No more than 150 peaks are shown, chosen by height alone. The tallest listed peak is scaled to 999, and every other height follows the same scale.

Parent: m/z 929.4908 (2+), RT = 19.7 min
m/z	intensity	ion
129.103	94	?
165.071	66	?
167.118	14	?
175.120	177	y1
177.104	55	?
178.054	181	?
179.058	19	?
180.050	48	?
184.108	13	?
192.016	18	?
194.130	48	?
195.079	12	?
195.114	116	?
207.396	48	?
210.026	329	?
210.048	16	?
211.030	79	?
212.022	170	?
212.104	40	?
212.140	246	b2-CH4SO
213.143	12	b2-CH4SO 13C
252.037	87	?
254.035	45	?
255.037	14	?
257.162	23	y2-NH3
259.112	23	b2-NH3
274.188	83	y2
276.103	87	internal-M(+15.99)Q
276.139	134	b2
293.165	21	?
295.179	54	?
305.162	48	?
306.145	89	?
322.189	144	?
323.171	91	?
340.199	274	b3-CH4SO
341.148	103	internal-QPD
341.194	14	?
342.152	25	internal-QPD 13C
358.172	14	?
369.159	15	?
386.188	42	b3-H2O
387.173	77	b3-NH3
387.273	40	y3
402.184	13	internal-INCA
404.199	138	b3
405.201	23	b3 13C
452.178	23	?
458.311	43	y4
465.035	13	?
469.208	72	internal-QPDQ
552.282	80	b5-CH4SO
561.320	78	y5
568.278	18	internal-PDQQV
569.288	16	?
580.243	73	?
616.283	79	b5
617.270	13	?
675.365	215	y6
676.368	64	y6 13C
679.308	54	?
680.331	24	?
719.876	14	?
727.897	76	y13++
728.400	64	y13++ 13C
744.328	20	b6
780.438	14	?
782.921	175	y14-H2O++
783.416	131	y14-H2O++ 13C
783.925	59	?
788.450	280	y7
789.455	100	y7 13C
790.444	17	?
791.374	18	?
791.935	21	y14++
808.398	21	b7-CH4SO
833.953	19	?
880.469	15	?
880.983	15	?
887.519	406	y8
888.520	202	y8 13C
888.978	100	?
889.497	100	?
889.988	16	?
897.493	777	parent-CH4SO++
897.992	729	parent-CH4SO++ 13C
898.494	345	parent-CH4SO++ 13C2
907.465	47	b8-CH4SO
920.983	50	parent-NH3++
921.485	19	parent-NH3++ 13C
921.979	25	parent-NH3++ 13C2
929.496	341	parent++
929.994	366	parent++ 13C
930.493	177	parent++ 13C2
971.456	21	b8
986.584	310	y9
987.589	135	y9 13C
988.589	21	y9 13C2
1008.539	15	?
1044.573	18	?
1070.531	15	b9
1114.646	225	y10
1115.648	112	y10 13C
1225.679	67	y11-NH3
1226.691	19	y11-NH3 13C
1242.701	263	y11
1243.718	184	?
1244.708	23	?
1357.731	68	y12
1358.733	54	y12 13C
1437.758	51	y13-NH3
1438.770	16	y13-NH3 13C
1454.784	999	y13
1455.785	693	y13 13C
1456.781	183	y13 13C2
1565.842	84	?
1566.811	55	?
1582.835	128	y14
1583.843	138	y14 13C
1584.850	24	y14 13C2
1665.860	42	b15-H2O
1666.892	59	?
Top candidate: KM(+15.99)QPDQQVVINCAIVR (prob. 0.99)
Modifications: oxidation on M2
Calculated monoisotopic mass: 1856.9601 Da
Explained intensity: 77%
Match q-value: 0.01
From protein: Vasodilator-stimulated phosphoprotein (VASP, P50552)
Position in protein: 53-68
Order not fixed by the main ion series: K1-M2

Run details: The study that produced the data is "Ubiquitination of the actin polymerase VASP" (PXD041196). Species sampled: Homo sapiens. Experimental condition: strain: HEK293; material: immunoprecipitated Myc-VASP gel band; genotype: overexpression of Myc-tagged human VASP; treatment: MG-132; dose: 10 µM; time: 1 h; extract: Myc immunoprecipitation. Proteolysis was carried out with trypsin. Run on Q Exactive HF, fragmented with HCD.